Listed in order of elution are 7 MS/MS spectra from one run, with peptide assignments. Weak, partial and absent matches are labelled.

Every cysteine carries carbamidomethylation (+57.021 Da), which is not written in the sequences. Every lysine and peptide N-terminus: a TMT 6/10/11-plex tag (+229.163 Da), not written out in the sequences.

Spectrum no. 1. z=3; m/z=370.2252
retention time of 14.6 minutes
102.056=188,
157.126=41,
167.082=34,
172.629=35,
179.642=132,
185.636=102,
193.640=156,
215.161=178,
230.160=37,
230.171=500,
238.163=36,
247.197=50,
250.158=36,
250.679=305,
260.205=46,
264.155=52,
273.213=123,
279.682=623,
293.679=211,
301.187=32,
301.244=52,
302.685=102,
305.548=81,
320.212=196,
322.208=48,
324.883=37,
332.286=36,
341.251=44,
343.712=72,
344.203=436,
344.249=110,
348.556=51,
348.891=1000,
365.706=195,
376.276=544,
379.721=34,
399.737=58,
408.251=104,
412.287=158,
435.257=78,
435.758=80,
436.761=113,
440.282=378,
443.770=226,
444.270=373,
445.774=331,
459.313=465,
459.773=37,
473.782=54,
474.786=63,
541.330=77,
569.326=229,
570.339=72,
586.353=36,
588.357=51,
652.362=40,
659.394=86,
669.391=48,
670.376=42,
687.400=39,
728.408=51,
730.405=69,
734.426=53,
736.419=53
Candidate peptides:
1) ARTYRGR	fair
Peak identities: 652.362 y(5) | 279.682 b(3)^2 | 440.282 b(2)-NH3 | 541.330 b(3)-NH3 | 273.213 a(1) | 230.171 intact tag

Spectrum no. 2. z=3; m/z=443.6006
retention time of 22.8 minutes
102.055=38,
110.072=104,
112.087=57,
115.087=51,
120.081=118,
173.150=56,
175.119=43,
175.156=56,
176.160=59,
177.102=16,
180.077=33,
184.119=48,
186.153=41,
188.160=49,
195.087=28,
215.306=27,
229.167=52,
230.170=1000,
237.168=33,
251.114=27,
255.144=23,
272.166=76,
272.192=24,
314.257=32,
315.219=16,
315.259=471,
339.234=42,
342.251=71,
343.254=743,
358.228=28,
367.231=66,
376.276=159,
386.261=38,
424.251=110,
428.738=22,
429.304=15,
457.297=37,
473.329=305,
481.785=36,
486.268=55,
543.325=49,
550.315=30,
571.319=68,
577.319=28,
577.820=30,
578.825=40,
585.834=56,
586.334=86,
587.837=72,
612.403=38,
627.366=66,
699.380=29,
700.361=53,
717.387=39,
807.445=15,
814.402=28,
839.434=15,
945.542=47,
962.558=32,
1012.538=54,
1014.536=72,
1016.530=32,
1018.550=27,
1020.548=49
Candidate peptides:
1) HGFERPK	firm
Peak identities: 376.276 y(1) | 473.329 y(2) | 237.168 y(2)^2 | 315.219 y(3)^2 | 962.558 y(6) | 481.785 y(6)^2 | 367.231 b(1) | 184.119 b(1)^2 | 424.251 b(2) | 571.319 b(3) | 700.361 b(4) | 428.738 b(5)^2 | 612.403 y(3)-NH3 | 945.542 y(6)-NH3 | 839.434 b(5)-NH3 | 339.234 a(1) | 543.325 a(3) | 102.055 immonium E | 110.072 immonium H | 112.087 immonium R-NH3 | 120.081 immonium F | 230.170 intact tag

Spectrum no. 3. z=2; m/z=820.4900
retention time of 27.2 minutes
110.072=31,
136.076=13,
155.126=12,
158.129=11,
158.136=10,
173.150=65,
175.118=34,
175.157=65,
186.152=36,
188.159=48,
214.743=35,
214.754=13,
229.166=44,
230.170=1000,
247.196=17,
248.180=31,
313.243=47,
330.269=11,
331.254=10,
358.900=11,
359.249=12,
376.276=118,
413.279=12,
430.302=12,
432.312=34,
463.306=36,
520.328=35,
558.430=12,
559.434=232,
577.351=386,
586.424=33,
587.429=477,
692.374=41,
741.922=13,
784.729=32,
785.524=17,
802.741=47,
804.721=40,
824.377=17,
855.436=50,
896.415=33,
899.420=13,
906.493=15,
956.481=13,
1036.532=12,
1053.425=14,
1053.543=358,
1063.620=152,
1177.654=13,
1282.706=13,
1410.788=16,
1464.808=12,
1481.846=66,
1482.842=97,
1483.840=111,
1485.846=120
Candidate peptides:
1) KPTYDGGSK	firm
Peak identities: 376.276 y(1) | 463.306 y(2) | 520.328 y(3) | 577.351 y(4) | 692.374 y(5) | 855.436 y(6) | 956.481 y(7) | 1053.543 y(8) | 587.429 b(1) | 785.524 b(3) | 1063.620 b(5) | 1177.654 b(7) | 359.249 y(1)-NH3 | 1036.532 y(8)-NH3 | 559.434 a(1) | 136.076 immonium Y | 230.170 intact tag

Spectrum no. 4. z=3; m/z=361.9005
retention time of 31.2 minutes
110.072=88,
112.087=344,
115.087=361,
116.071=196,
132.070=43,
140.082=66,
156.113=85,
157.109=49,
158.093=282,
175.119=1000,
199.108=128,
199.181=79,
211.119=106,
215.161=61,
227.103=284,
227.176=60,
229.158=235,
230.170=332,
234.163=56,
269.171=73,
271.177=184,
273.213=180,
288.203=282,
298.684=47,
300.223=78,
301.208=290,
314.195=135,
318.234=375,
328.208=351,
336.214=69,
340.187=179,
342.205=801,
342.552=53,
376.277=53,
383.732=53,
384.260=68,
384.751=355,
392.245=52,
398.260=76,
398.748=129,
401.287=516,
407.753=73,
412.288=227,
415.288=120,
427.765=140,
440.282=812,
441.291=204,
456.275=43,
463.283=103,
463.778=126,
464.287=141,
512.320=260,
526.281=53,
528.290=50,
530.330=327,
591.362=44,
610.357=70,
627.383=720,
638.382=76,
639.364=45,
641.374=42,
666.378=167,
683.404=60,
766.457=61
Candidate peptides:
1) ARPELLR	firm
Peak identities: 175.119 y(1) | 288.203 y(2) | 401.287 y(3) | 530.330 y(4) | 627.383 y(5) | 314.195 y(5)^2 | 392.245 y(6)^2 | 301.208 b(1) | 229.158 b(2)^2 | 683.404 b(4) | 342.205 b(4)^2 | 398.748 b(5)^2 | 157.109 y(1)-H2O | 158.093 y(1)-NH3 | 271.177 y(2)-NH3 | 384.260 y(3)-NH3 | 512.320 y(4)-H2O | 610.357 y(5)-NH3 | 766.457 y(6)-NH3 | 383.732 y(6)-NH3^2 | 440.282 b(2)-NH3 | 269.171 b(3)-NH3^2 | 666.378 b(4)-NH3 | 273.213 a(1) | 199.108 internal PE-CO | 199.181 internal LL-CO | 227.103 internal PE | 227.176 internal LL | 340.187 internal PEL | 112.087 immonium R-NH3 | 230.170 intact tag

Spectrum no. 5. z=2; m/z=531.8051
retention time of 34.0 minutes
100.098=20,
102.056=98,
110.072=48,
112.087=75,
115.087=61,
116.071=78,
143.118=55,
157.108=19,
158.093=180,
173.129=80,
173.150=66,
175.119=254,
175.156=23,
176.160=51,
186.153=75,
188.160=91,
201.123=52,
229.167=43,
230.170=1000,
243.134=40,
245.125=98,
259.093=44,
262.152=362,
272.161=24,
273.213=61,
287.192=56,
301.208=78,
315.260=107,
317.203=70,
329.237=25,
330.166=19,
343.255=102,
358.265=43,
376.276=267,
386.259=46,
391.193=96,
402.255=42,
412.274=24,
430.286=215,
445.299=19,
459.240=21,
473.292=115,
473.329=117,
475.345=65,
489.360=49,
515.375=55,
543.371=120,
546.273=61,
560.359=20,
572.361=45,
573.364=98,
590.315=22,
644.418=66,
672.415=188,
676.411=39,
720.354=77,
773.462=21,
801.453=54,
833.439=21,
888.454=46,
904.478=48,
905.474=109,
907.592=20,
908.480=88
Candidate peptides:
1) LSLEESR	firm
Peak identities: 175.119 y(1) | 262.152 y(2) | 391.193 y(3) | 720.354 y(6) | 343.255 b(1) | 430.286 b(2) | 543.371 b(3) | 672.415 b(4) | 801.453 b(5) | 157.108 y(1)-H2O | 158.093 y(1)-NH3 | 245.125 y(2)-NH3 | 412.274 b(2)-H2O | 315.260 a(1) | 515.375 a(3) | 644.418 a(4) | 773.462 a(5) | 330.166 internal SLE | 102.056 immonium E | 112.087 immonium R-NH3 | 230.170 intact tag

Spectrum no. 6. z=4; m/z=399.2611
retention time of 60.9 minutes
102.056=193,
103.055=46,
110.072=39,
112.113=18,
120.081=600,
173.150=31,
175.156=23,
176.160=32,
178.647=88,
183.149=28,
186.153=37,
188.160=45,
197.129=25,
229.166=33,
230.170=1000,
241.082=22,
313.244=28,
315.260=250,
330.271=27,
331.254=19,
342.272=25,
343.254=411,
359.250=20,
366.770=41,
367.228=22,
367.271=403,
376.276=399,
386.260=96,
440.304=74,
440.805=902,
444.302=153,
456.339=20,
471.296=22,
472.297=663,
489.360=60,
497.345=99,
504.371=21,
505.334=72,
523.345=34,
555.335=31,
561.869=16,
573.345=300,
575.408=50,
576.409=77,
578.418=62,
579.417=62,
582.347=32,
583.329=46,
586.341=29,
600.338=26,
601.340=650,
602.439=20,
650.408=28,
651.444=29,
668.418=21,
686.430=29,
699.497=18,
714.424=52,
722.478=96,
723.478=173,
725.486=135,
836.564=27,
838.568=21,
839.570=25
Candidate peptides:
1) IEEIFKK	firm
Peak identities: 376.276 y(1) | 367.271 y(2)^2 | 440.805 y(3)^2 | 497.345 y(4)^2 | 561.869 y(5)^2 | 343.254 b(1) | 472.297 b(2) | 601.340 b(3) | 714.424 b(4) | 359.250 y(1)-NH3 | 583.329 b(3)-H2O | 315.260 a(1) | 444.302 a(2) | 573.345 a(3) | 686.430 a(4) | 505.334 internal FK | 102.056 immonium E | 120.081 immonium F | 230.170 intact tag

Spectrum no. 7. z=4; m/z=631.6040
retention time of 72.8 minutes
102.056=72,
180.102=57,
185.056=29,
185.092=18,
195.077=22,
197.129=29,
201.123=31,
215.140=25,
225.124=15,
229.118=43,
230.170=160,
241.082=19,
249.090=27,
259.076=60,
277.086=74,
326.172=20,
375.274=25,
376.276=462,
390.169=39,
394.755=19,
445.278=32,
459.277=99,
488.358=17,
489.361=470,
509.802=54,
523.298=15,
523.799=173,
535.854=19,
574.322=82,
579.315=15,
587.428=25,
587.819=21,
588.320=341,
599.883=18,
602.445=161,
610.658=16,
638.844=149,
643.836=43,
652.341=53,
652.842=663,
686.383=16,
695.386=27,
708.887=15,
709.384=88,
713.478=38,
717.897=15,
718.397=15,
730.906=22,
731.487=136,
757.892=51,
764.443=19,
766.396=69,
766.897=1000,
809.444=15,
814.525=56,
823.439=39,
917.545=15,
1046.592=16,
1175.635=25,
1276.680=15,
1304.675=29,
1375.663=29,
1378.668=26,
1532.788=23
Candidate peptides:
1) KGSGEEEEIDIM(+15.99)ELLK	firm
Peak identities: 376.276 y(1) | 489.361 y(2) | 602.445 y(3) | 587.428 b(1) | 731.487 b(3) | 394.755 b(4)^2 | 917.545 b(5) | 459.277 b(5)^2 | 1046.592 b(6) | 523.799 b(6)^2 | 1175.635 b(7) | 588.320 b(7)^2 | 1304.675 b(8) | 652.842 b(8)^2 | 709.384 b(9)^2 | 1532.788 b(10) | 766.897 b(10)^2 | 823.439 b(11)^2 | 814.525 y(5)-CH4SO | 713.478 b(3)-H2O | 579.315 b(7)-H2O^2 | 643.836 b(8)-H2O^2 | 757.892 b(10)-H2O^2 | 1276.680 a(8) | 201.123 internal ID-CO | 229.118 internal ID | 249.090 internal M(+15.99)E-CO | 259.076 internal M(+15.99)E-H2O | 277.086 internal M(+15.99)E | 390.169 internal IM(+15.99)E | 102.056 immonium E | 230.170 intact tag

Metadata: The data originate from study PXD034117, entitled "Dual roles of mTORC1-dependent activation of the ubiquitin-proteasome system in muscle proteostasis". Sample: Mus musculus. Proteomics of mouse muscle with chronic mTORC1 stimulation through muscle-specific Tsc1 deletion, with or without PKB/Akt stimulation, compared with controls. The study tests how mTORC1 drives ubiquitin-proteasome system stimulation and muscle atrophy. Sample conditions: material: skeletal muscle. The peptides come from proteins digested with trypsin. MS/MS acquired on Q Exactive HF.